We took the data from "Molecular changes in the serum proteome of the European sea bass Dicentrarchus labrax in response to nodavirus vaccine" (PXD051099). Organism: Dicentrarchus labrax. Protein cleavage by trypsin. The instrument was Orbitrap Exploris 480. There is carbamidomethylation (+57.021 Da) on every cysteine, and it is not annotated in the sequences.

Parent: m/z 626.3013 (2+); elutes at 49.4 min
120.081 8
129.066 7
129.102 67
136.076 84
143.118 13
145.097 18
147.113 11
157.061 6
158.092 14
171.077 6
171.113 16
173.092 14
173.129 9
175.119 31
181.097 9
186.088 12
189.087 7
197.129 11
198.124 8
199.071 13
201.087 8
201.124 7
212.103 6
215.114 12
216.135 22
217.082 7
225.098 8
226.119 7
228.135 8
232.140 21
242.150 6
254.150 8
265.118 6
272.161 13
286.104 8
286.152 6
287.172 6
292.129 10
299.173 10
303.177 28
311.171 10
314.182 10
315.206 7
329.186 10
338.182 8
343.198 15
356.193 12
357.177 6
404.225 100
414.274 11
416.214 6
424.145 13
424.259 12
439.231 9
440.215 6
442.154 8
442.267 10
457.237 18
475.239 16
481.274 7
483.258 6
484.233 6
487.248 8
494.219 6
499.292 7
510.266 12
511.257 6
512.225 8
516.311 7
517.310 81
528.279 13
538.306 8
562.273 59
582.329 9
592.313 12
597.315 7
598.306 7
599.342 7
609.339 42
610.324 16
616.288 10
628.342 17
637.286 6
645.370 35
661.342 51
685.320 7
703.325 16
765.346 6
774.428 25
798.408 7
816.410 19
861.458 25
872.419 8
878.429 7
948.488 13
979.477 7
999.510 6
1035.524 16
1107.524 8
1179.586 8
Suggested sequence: ESSSSLVSGWGR
Reliability: confident
PTMs: none | Calculated mass: 1250.5891 Da | Mass error: -0.9 ppm | Measured neutral mass: 1250.588 Da | Residues the ladder does not order: E1-S2, G9-W10
Assignments:
m/z 158.092: y1-NH3
m/z 175.119: y1
m/z 189.087: a2
m/z 199.071: b2-H2O
m/z 215.114: y2-NH3
m/z 217.082: b2
m/z 232.140: y2
m/z 286.104: b3-H2O
m/z 475.239: y4
m/z 562.273: y5
m/z 661.342: y6
m/z 774.428: y7
m/z 861.458: y8
m/z 948.488: y9
m/z 1035.524: y10